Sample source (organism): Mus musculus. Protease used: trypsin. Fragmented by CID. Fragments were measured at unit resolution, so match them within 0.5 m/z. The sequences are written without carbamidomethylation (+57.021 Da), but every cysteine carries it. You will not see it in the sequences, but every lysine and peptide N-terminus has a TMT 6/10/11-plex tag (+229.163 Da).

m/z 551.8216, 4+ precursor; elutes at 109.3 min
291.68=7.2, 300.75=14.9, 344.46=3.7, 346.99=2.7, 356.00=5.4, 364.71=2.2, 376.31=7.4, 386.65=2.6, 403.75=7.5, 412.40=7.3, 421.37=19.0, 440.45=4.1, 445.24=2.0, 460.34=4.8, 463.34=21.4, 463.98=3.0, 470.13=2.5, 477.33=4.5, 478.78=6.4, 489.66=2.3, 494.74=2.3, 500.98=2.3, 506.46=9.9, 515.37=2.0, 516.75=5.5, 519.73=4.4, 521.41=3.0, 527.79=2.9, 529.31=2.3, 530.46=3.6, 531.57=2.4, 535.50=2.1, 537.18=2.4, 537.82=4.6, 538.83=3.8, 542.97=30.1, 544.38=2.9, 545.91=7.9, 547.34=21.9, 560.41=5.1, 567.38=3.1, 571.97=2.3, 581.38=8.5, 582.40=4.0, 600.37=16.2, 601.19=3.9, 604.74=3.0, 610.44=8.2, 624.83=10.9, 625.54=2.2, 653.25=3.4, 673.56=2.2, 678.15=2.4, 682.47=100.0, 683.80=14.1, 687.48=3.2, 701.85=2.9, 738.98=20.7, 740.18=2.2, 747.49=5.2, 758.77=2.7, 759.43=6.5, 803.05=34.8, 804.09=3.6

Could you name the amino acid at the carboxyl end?
K, that is, lysine.

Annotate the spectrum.
376.31 [y1 +K] | 463.34 [y2 +S] | 600.37 [y3 +H] | 300.75 [y3++] | 421.37 [y5++ +IQ] | 542.97 [y7++ +ED] | 624.83 [b7++] | 682.47 [b8++ +D] | 738.98 [b9++ +I] | 803.05 [b10++ +Q] | 581.38 [b11+++ +H] | 610.44 [b12+++ +S] | 547.34 [precursor-H2O++++] | 601.19 [y3 isotope]

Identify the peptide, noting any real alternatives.
KANFSLEDIQHSK 0.99